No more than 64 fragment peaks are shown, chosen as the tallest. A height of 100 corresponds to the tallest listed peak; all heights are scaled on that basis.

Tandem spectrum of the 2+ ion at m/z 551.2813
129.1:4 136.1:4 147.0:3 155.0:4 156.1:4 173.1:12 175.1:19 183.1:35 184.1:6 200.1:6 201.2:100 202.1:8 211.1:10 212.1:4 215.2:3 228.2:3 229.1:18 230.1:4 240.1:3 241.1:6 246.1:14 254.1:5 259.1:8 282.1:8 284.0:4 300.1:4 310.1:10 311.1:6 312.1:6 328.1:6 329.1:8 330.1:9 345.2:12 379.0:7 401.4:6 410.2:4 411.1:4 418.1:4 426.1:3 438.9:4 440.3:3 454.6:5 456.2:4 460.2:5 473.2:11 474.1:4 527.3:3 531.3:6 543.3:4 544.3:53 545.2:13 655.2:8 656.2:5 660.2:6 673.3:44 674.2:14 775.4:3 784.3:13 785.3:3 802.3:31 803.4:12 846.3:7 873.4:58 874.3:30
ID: EVAEEAQVAR
Estimated probability: 90%
Lower-ranked matches: n/a
Precursor error: +1.7 ppm
Cleavages seen: 8 of 9
Neutral mass: 1100.548 Da
Assignments: y1 = 175.1, a2 = 201.2, b2-H2O = 211.1, y2-H2O = 228.2, b2 = 229.1, y2 = 246.1, b3-H2O = 282.1, b3 = 300.1, y3 = 345.2, y4-NH3 = 456.2, y4 = 473.2, y4 iso1 = 474.1, y5-NH3 = 527.3, y5 = 544.3, y5 iso1 = 545.2, y6-H2O = 655.2, y6 = 673.3, y6 iso1 = 674.2, y7-H2O = 784.3, y7 = 802.3, y7 iso1 = 803.4, y8 = 873.4, y8 iso1 = 874.3

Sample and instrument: The sample was sourced from Mus musculus. Acquisition instrument: Orbitrap Fusion Lumos. Fragment tolerance: 0.5 m/z.